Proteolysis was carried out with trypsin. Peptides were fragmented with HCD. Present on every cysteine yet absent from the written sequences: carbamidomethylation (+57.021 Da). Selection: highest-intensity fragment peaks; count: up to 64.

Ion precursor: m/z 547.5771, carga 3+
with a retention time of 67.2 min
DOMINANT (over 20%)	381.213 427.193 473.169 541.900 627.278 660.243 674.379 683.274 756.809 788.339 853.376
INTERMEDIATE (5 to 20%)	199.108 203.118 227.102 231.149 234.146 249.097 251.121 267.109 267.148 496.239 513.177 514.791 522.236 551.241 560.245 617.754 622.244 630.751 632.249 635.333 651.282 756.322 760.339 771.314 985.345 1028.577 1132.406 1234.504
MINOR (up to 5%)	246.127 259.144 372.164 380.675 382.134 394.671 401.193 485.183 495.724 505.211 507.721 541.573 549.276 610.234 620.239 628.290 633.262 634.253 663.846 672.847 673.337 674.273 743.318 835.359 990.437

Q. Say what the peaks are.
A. 234.15: y2; 381.21: y3; 496.24: y4; 627.28: y5; 756.32: y6; 853.38: y7; 427.19: y7(2+); 990.44: y8; 495.72: y8(2+); 560.25: y9(2+); 1234.50: y10; 617.75: y10(2+); 683.27: y11(2+); 756.81: y12(2+); 522.24: b4; 651.28: b5; 788.34: b6; 394.67: b6(2+); 507.72: b8(2+); 630.75: b10(2+); 835.36: y7-18; 551.24: y9-18(2+); 674.27: y11-18(2+); 259.14: b2-17; 505.21: b4-17; 633.26: b5-18; 634.25: b5-17; 771.31: b6-17; 622.24: b10-17(2+); 760.34: a6; 541.57: precursor-18(3+); 541.90: precursor-17(3+); 199.11: int. PE-28; 227.10: int. PE; 267.11: int. Q[Deamidated]H; 382.13: int. DQ[Deamidated]H; 473.17: int. PEMD; 513.18: int. MDQ[Deamidated]H; 620.24: int. PEMDF

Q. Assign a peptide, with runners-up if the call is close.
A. KFMDQ[Deamidated]HPEMDFSK
Confidence in the match: firm

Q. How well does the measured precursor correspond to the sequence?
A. Referenced to the computed m/z of 547.5743, the error is +5.1 ppm.

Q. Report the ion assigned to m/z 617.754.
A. The ion y10(2+) gives the peak at m/z 617.754; it corresponds to the last 10 residues (DQHPEMDFSK), charge 2+.

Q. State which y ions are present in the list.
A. y2, y3, y4, y5, y6, y7, y8, y9, y10, y11 and y12.